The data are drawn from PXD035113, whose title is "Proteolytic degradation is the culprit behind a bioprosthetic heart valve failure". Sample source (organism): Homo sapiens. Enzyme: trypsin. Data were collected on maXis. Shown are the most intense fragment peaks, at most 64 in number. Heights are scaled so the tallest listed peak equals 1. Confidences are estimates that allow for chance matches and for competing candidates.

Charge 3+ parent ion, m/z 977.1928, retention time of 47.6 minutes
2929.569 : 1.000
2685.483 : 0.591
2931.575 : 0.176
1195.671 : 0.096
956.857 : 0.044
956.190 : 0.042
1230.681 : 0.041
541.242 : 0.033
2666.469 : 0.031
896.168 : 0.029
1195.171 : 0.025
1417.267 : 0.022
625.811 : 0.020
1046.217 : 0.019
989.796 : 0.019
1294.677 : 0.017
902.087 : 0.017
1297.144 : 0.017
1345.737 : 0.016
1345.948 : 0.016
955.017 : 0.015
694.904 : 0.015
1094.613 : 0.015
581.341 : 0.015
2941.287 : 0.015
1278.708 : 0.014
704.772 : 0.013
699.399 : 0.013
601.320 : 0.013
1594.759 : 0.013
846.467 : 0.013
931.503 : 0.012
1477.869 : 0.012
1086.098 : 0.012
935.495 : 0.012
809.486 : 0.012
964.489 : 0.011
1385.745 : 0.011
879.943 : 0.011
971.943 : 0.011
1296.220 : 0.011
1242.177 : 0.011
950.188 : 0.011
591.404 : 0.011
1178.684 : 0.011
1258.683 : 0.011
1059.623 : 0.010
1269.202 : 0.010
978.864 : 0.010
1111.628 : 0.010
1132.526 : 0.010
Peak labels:
- y7+, 809.49
- y9+ +LH, 1059.62
- y13+, 1477.87
- y21++, 1195.17
- y24+ +PQA, 2685.48
- b5+, 541.24
- b22++, 1230.68
- y12-H2O++, 694.90
- prec+, 2929.57
Candidate: PM[Oxidation]PQAPALWIETTAYALLHLLLHEGK [low]; P[Oxidation]MPQAPALWIETTAYALLHLLLHEGK [very low]; PMP[Oxidation]QAPALWIETTAYALLHLLLHEGK [very low]
Precursor neutral mass: 2928.557 Da